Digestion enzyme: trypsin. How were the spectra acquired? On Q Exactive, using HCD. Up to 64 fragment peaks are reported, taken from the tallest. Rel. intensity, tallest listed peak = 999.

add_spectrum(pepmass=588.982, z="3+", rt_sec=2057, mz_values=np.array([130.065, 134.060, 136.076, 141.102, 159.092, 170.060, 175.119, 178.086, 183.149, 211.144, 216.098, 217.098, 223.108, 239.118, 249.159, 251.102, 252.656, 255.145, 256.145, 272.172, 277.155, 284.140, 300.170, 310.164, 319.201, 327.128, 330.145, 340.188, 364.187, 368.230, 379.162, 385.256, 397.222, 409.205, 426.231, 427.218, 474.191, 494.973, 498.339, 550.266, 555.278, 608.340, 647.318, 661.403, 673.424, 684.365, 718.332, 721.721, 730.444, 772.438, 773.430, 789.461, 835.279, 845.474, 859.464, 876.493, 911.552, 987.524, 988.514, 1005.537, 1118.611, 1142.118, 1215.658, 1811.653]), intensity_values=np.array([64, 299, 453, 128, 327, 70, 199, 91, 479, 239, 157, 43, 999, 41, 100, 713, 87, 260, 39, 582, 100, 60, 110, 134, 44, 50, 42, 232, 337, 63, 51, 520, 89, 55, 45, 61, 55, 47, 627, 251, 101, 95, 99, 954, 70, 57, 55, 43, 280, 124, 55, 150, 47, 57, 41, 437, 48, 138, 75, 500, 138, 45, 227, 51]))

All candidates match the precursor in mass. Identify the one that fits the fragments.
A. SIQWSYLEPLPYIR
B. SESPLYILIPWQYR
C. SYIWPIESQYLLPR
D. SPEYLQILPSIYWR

Option C, SYIWPIESQYLLPR.

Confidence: confident
Peak identities: a(2) 223.11; y(5) 661.40; b(2) 251.10; y(4) 498.34; y(2) 272.17; y(3) 385.26; y(8) 1005.54; int PI-CO 183.15; immonium Y 136.08; y(7) 876.49; b(3) 364.19; immonium W 159.09; y(2)-NH3 255.15; b(4) 550.27; int PI 211.14; int PIE 340.19; y(1) 175.12; int SQ 216.10; y(6) 789.46; y(8)-H2O 987.52; y(9) 1118.61; y(6)-NH3 772.44; int IW 300.17; int PIESQ 555.28; int YI-CO 249.16; int YI 277.16; b(5) 647.32; y(10)++ 608.34; int IWP 397.22; y(8)-NH3 988.51; y(3)-NH3 368.23; int PIES 427.22; int WP 284.14; int SQY 379.16; y(7)-NH3 859.46; int WP-CO 256.15